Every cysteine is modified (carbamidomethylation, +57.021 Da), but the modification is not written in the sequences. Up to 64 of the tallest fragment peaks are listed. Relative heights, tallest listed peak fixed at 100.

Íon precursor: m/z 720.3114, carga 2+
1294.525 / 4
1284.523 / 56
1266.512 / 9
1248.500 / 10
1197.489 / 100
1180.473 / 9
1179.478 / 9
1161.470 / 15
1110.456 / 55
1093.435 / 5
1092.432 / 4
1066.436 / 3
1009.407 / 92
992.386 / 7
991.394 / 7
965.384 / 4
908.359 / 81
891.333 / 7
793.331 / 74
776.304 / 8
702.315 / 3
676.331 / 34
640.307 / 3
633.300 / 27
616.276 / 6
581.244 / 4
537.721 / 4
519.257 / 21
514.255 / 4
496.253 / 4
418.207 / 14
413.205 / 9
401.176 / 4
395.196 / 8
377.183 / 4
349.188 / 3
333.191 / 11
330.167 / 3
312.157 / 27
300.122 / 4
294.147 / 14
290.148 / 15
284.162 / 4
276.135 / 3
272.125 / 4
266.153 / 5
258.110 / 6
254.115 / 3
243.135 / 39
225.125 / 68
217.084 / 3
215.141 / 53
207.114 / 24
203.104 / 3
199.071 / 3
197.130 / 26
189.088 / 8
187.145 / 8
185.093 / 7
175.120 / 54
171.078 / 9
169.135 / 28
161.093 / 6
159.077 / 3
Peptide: (+42.01)-LSSTTDCNTQDR (confidence 0.80); or something else (confidence 0.20)
Precursor neutral mass: 1438.608 Da
Fragment matches: int. ST-CO (161.093), int. ST-H2O (171.078), y(1) (175.120), int. TT-H2O (185.093), int. ST (189.088), int. TD-H2O (199.071), int. TT (203.104), a(2) (215.141), int. TD (217.084), b(2)-H2O (225.125), b(2) (243.135), y(2) (290.148), b(3)-H2O (312.157), b(3) (330.167), b(4)-H2O (413.205), y(3) (418.207), b(5)-H2O (514.255), y(4) (519.257), y(5)-NH3 (616.276), y(5) (633.300), y(6)-NH3 (776.304), y(6) (793.331), y(7)-NH3 (891.333), y(7) (908.359), y(8)-H2O (991.394), y(8)-NH3 (992.386), y(8) (1009.407), y(9)-NH3 (1093.435), y(9) (1110.456), y(10)-H2O (1179.478), y(10)-H2O isotope (1180.473), y(10) (1197.489), y(11)-H2O (1266.512), y(11) (1284.523)

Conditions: Species of origin: Bombyx mori. Recorded for this sample: material: whole animal; time: egg, freshly laid (white); stage: egg. The peptides result from digestion with trypsin. Instrument: Orbitrap Exploris 480, HCD.